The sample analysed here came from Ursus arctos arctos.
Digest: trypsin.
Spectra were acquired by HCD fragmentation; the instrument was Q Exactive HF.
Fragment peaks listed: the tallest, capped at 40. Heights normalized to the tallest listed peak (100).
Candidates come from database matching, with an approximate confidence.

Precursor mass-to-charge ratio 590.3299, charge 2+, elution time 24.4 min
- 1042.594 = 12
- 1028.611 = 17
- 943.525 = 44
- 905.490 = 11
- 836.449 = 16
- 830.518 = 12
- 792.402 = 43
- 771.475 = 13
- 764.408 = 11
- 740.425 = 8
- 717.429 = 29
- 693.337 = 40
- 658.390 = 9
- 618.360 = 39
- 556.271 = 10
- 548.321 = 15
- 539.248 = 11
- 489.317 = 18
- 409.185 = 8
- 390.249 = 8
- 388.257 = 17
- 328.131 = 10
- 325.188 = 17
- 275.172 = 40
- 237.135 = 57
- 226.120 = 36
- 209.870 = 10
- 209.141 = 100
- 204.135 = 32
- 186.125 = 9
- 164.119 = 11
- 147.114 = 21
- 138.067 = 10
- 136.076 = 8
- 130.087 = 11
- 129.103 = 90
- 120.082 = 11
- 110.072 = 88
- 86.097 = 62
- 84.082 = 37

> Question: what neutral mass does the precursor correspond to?
1178.645 Da, the result of (m/z minus 1.00728) times 2.

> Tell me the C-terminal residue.
It is lysine (K).

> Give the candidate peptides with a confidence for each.
* HVGDLGNVIAGK (prob. 0.99)

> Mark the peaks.
84.082: K-17 immonium, 86.097: L/I immonium, 110.072: H immonium, 129.103: y1-18, 130.087: y1-17, 147.114: y1, 186.125: y2-18, 204.135: y2, 209.141: a2, 237.135: b2, 275.172: y3, 388.257: y4, 409.185: b4, 658.390: y7, 693.337: b7, 764.408: a8, 771.475: y8, 792.402: b8, 905.490: b9, 943.525: y10, 1042.594: y11
Probable co-eluting peptide: KVPQVSTPTLVEVSRK [z=3] - 390.249: y3, 489.317: y4, 618.360: y5, 717.429: y6, 830.518: y7, 1028.611: y9